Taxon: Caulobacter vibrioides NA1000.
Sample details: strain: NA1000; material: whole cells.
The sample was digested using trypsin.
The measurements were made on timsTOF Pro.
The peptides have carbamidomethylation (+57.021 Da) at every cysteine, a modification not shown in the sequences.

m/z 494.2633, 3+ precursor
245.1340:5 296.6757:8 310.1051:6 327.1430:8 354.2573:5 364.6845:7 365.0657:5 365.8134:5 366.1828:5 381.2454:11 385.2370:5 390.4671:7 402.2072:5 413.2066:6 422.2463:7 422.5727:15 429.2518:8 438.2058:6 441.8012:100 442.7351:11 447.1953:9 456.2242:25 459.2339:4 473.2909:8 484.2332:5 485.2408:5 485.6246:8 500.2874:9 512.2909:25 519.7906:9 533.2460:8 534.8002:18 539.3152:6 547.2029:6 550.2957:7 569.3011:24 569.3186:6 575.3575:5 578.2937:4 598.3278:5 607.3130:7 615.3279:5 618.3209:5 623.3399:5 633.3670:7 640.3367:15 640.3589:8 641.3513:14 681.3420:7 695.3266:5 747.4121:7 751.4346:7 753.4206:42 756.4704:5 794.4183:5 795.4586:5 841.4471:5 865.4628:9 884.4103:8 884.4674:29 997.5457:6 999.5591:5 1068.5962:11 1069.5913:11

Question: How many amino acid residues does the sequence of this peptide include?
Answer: 14 amino acid residues.

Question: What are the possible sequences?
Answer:
1. TDPVAIMLAIHDGK, 0.99

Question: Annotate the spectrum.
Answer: 456.2242 -> y4; 569.3011 -> y5; 640.3367 -> y6; 753.4206 -> y7; 884.4674 -> y8; 442.7351 -> y8++; 997.5457 -> y9; 1068.5962 -> y10; 534.8002 -> y10++; 413.2066 -> b4; 484.2332 -> b5; 841.4471 -> b8; 438.2058 -> y4-H2O; 381.2454 -> int(PVAI); 429.2518 -> int(AIML); 512.2909 -> int(PVAIM); 1069.5913 -> y10 M+1

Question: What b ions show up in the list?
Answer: b4, b5 and b8.

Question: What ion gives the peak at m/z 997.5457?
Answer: The identity of the m/z 997.5457 peak is y9: the last 9 residues (IMLAIHDGK), charge 1+.

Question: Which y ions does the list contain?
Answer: y4, y5, y6, y7, y8, y9 and y10.